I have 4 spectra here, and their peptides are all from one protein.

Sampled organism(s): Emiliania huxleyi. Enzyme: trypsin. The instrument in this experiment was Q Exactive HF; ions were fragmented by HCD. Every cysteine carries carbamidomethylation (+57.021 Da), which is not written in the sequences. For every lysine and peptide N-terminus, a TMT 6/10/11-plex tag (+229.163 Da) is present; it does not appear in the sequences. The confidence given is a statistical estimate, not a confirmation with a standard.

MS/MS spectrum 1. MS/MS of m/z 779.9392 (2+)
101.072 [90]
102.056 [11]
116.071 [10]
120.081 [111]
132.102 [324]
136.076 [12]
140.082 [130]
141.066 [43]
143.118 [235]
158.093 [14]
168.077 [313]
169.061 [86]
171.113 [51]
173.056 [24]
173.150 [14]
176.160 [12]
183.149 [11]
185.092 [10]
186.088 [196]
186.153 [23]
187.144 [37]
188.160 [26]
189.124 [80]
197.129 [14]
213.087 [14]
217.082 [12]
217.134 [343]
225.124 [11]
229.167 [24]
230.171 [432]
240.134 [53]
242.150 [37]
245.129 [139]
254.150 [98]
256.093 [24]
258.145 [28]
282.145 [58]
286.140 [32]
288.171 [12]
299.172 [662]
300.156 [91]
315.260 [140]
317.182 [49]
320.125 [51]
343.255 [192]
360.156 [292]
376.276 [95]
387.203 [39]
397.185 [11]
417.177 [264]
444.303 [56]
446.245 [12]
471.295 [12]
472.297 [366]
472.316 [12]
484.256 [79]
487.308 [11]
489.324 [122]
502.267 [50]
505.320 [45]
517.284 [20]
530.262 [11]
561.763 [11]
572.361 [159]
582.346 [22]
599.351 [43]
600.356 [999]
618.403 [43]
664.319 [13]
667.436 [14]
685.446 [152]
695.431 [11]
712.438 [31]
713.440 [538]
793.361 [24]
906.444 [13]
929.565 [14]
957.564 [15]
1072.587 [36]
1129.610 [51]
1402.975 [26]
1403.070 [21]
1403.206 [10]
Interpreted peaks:
- y1 +L, 132.102
- y2 +G, 189.124
- y3 +Q, 317.182
- b1 +I, 343.255
- b2 +E, 472.297
- b3 +Q, 600.356
- b4 +L, 713.440
- b6 +PF, 957.564
- b7 +D, 1072.587
- b8 +G, 1129.610
- y2-H2O, 171.113
- y3-H2O, 299.172
- y3-NH3, 300.156
- b3-H2O, 582.346
- b4-H2O, 695.431
- a1, 315.260
- a2, 444.303
- a3, 572.361
- a4, 685.446
- a6, 929.565
- internal-DGI, 286.140
- internal-FDG, 320.125
- internal-PFD, 360.156
- internal-PFDG, 417.177
- internal-PFDGI, 530.262
- Imm-Q, 101.072
- Imm-E, 102.056
- Imm-F, 120.081
- whole tag, 230.171
Ranked matches:
#1 IEQLPFDGIQGL (prob. 0.99)

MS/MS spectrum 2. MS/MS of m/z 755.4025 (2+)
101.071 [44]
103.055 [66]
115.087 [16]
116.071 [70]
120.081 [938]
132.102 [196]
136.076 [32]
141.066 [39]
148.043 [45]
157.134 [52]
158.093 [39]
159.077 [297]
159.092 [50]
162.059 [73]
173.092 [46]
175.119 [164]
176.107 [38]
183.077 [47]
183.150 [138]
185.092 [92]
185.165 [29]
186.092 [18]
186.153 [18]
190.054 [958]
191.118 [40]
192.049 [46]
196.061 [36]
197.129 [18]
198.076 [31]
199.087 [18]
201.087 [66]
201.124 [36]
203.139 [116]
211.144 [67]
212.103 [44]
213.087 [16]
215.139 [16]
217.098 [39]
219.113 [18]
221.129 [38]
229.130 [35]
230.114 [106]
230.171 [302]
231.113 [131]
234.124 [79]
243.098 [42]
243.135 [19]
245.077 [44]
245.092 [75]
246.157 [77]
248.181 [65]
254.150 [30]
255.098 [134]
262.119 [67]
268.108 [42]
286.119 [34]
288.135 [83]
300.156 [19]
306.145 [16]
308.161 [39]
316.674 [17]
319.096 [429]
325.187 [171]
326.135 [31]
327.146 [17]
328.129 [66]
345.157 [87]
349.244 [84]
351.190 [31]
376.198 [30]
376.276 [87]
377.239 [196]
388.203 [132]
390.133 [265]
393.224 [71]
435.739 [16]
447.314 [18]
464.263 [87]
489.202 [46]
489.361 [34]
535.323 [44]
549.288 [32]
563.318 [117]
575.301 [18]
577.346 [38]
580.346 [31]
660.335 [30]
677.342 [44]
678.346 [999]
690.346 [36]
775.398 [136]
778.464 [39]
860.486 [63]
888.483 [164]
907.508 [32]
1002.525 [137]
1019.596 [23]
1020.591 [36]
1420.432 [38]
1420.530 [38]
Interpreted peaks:
- y1 +L, 132.102
- y2 +A, 203.139
- b1 +F, 377.239
- b2 +W, 563.318
- b3 +D, 678.346
- b4 +P, 775.398
- b5 +L, 888.483
- b6 +N, 1002.525
- b3-H2O, 660.335
- a1, 349.244
- a2, 535.323
- a5, 860.486
- internal-TGA-H2O, 212.103
- internal-TGA, 230.114
- internal-FTG-H2O, 288.135
- internal-FTG, 306.145
- internal-PLN, 325.187
- Imm-F, 120.081
- Imm-W, 159.092
- whole tag, 230.171
Ranked matches:
#1 FWDPLNFTGAL (prob. 0.99)

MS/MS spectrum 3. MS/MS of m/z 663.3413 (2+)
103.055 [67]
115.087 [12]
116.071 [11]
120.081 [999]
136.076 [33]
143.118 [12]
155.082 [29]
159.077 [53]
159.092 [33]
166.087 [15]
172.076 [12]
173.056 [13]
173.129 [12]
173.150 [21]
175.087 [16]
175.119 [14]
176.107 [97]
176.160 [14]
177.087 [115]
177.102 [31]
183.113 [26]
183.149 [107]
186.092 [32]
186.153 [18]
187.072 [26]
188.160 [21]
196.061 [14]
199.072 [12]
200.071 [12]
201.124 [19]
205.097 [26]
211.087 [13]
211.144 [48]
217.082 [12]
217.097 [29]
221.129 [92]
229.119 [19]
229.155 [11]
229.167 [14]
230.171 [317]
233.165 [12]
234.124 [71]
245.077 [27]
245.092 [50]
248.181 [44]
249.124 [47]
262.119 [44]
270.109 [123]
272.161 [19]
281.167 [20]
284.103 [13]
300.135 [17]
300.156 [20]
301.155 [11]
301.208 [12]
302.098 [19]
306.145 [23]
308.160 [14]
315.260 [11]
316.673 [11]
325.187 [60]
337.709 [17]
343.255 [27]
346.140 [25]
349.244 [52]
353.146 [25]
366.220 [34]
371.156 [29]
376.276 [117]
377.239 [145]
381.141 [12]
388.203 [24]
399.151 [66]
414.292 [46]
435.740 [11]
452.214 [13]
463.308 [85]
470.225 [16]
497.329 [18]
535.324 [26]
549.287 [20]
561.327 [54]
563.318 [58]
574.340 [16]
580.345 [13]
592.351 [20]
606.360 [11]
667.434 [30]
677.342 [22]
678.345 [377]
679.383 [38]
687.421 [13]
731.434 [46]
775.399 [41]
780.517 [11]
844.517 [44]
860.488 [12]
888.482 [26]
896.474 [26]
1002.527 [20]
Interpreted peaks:
- y2 +TG, 177.087
- b1 +F, 377.239
- b2 +W, 563.318
- b3 +D, 678.345
- b4 +P, 775.399
- b5 +L, 888.482
- b6 +N, 1002.527
- y2-H2O, 159.077
- y3-H2O, 306.145
- a1, 349.244
- a2, 535.324
- a5, 860.488
- internal-PL-CO, 183.149
- internal-PL, 211.144
- internal-FT-CO, 221.129
- internal-NF-CO, 234.124
- internal-FT, 249.124
- internal-NF, 262.119
- internal-PLN, 325.187
- Imm-F, 120.081
- Imm-W, 159.092
- whole tag, 230.171
Ranked matches:
#1 FWDPLNFTG (prob. 0.99)

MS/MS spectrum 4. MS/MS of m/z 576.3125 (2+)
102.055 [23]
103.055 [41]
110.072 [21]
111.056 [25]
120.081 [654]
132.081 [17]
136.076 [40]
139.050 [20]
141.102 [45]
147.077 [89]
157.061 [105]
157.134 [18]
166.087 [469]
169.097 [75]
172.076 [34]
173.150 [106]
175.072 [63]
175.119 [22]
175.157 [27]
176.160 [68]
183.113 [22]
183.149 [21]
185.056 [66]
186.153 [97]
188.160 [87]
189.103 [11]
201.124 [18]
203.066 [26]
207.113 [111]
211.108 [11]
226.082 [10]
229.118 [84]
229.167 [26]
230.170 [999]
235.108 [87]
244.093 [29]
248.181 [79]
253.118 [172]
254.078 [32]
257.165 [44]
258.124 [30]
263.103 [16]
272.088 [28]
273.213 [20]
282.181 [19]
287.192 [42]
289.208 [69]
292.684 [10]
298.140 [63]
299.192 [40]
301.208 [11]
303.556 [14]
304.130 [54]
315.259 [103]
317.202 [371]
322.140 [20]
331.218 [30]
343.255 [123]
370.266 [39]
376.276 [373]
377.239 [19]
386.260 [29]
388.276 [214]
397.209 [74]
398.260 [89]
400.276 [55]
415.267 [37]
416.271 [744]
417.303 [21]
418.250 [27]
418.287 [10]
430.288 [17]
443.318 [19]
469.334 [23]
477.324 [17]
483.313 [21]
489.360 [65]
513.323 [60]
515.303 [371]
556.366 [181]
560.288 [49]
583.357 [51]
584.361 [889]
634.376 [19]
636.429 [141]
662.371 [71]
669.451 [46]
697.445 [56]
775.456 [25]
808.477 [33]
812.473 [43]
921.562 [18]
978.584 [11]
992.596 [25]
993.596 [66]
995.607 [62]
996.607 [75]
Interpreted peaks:
- y1 +F, 166.087
- y2 +S, 253.118
- b1 +S, 317.202
- b2 +V, 416.271
- b3 +P, 513.323
- b4 +A, 584.361
- b5 +L, 697.445
- b6 +D, 812.473
- y2-H2O, 235.108
- y3-H2O, 322.140
- b2-H2O, 398.260
- a1, 289.208
- a2, 388.276
- a4, 556.366
- a5, 669.451
- internal-PA-CO, 141.102
- internal-SS-CO, 147.077
- internal-SS-H2O, 157.061
- internal-PA, 169.097
- internal-SS, 175.072
- internal-DS-H2O, 185.056
- internal-LD-CO, 201.124
- internal-DS, 203.066
- internal-LD, 229.118
- internal-PAL, 282.181
- internal-PALD, 397.209
- Imm-F, 120.081
- whole tag, 230.170
Ranked matches:
#1 SVPALDSSF (prob. 0.99)

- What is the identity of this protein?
  Light harvesting protein (Lhcf59, R1BTM8).

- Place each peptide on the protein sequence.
  IEQLPFDGIQGL (153-164), FWDPLNFTG (171-179), FWDPLNFTGAL (171-181), SVPALDSSF (216-224).

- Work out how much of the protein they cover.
  32 of the 224 residues, or 14%.